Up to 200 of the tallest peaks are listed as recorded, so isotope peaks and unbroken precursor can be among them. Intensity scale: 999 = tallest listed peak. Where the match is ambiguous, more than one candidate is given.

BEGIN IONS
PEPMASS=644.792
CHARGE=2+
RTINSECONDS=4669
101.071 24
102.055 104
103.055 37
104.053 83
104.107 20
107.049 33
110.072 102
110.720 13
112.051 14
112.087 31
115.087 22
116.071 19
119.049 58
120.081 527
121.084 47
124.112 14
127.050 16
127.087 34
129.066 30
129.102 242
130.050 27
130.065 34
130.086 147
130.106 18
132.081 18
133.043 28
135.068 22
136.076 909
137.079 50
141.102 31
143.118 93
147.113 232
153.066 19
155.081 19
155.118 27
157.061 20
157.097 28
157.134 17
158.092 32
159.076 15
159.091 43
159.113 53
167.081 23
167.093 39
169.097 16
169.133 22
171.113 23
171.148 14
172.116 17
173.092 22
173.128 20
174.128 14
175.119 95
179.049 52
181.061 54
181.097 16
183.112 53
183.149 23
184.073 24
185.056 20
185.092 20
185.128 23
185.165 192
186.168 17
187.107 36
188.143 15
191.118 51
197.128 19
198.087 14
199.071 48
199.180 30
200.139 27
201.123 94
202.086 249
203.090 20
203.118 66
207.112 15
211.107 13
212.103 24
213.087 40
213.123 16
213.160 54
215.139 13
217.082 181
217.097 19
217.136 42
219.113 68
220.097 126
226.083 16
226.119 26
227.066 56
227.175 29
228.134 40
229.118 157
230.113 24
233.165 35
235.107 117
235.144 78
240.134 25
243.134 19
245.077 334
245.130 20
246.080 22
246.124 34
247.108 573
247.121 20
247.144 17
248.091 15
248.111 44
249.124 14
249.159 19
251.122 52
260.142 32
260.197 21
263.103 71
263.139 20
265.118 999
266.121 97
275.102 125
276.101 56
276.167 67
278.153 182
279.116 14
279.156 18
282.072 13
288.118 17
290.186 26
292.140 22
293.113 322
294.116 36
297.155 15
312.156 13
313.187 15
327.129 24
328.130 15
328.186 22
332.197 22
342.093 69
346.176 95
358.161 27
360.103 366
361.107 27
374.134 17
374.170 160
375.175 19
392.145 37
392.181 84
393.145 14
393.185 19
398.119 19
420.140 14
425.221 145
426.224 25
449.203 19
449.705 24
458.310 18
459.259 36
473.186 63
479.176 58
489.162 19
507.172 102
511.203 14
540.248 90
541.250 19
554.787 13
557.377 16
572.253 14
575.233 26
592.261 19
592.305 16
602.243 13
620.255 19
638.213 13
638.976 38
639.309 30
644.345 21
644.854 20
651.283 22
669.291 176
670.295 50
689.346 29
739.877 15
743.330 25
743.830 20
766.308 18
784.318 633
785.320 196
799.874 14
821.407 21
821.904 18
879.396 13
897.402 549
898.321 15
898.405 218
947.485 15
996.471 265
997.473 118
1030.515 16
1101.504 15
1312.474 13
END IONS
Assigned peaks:
147.113 → y1
278.153 → y2
425.221 → y3
540.248 → y4
669.291 → y5
784.318 → y6
897.402 → y7
449.203 → y7^2+
996.471 → y8
293.113 → b2
392.181 → b3
129.102 → y1-18
130.086 → y1-17
260.142 → y2-18
651.283 → y5-18
766.308 → y6-18
879.396 → y7-18
275.102 → b2-18
374.170 → b3-18
102.055 → a1
265.118 → a2
185.165 → internal-VI-28
201.123 → internal-ID-28
213.160 → internal-VI
217.082 → internal-DE-28
227.066 → internal-DE-18
229.118 → internal-ID
235.107 → internal-DF-28
235.144 → internal-YV-28
245.077 → internal-DE
251.122 → internal-FM-28
263.103 → internal-DF
263.139 → internal-YV
279.116 → internal-FM
328.186 → internal-VID
342.093 → internal-DED-18
358.161 → internal-IDE
360.103 → internal-DED
374.134 → internal-EDF-18
392.145 → internal-EDF
473.186 → internal-IDED
507.172 → internal-DEDF
104.053 → immonium M
120.081 → immonium F
136.076 → immonium Y
121.084 → immonium F isotope
137.079 → immonium Y isotope
186.168 → internal-VI-28 isotope
246.080 → internal-DE isotope
266.121 → a2 isotope
279.156 → y2 isotope
294.116 → b2 isotope
361.107 → internal-DED isotope
375.175 → b3-18 isotope
393.145 → internal-EDF isotope
393.185 → b3 isotope
426.224 → y3 isotope
541.250 → y4 isotope
670.295 → y5 isotope
785.320 → y6 isotope
898.405 → y7 isotope
997.473 → y8 isotope
Candidates:
1. EYVIDEDFMK: confident, 99%
Modifications: none | Formula: C58H85N11O20S | Monoisotopic mass: 1287.5693 Da | Intensity explained: 67% | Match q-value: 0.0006 | From protein: BMA-RPT-4 (bma-rpt-4, A0A0K0JAR2) | Protein positions: 368-377 | Species: Brugia malayi | Residues the ladder does not order: E1-Y2

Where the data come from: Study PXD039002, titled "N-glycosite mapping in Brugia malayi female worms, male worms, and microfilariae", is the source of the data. The biological source of the sample is Brugia malayi. The sample: material: microfilariae; time: microfilariae; treatment: PNGase F deglycosylation in 18O water; extract: total tryptic peptides (no enrichment). The protein sample was treated with trypsin for digestion. Peptides were fragmented with HCD and the spectra were recorded on Q Exactive.